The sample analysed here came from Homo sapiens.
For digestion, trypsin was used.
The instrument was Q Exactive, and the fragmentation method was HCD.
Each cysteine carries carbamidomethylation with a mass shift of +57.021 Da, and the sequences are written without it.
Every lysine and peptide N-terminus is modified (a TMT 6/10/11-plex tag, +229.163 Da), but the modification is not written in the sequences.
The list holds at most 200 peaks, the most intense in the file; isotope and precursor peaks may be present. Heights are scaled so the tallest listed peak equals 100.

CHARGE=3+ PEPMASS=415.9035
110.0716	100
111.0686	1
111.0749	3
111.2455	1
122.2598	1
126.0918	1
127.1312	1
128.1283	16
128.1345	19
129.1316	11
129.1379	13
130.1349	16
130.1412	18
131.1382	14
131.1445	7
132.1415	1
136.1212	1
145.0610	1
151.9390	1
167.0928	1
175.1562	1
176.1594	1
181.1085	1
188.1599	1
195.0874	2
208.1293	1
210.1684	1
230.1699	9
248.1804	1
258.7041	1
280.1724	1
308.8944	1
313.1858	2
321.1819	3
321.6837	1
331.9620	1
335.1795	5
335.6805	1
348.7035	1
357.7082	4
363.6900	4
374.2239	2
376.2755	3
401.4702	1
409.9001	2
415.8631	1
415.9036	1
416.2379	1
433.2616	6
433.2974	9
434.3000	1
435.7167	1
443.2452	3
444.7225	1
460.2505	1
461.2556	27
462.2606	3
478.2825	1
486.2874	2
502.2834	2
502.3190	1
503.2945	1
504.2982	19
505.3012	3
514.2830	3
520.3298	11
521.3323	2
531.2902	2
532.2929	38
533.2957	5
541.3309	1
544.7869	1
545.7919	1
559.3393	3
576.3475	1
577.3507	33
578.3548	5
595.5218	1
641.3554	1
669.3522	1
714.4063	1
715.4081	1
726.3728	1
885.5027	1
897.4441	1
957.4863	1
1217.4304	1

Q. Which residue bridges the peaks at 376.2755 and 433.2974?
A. Delta = 57.0219; match: glycine (G) (residue mass 57.0215).

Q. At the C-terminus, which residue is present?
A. K (lysine).

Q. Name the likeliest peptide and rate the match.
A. {"SGSAHGSGK": "99%"}

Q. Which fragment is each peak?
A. 376.2755 [y1], 433.2974 [y2], 520.3298 [y3], 577.3507 [y4], 714.4063 [y5], 357.7082 [y5^2], 374.2239 [b2], 461.2556 [b3], 532.2929 [b4], 669.3522 [b5], 335.1795 [b5^2], 726.3728 [b6], 363.6900 [b6^2], 435.7167 [b8^2], 502.3190 [y3-H2O], 559.3393 [y4-H2O], 280.1724 [y4-H2O^2], 348.7035 [y5-H2O^2], 443.2452 [b3-H2O], 514.2830 [b4-H2O], 433.2616 [a3], 504.2982 [a4], 641.3554 [a5], 409.9001 [precursor-H2O^3], 415.9036 [precursor^3], 145.0610 [GS internal], 167.0928 [HG-CO internal], 195.0874 [HG internal], 110.0716 [immonium H], 230.1699 [tag ion], 127.1312 [tag reporter], 128.1283 [tag reporter], 128.1345 [tag reporter], 129.1316 [tag reporter], 129.1379 [tag reporter], 130.1349 [tag reporter], 130.1412 [tag reporter], 131.1382 [tag reporter], 131.1445 [tag reporter], 111.0749 [immonium H+i], 132.1415 [tag reporter+i], 335.6805 [b5^2+i], 416.2379 [precursor^3+i], 434.3000 [y2+i], 462.2606 [b3+i], 505.3012 [a4+i], 521.3323 [y3+i], 533.2957 [b4+i], 578.3548 [y4+i], 715.4081 [y5+i]

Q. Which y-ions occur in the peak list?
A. y1, y2, y3, y4 and y5.

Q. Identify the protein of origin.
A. Transformer-2 protein homolog beta (TRA2B, P62995), residues 20 to 28.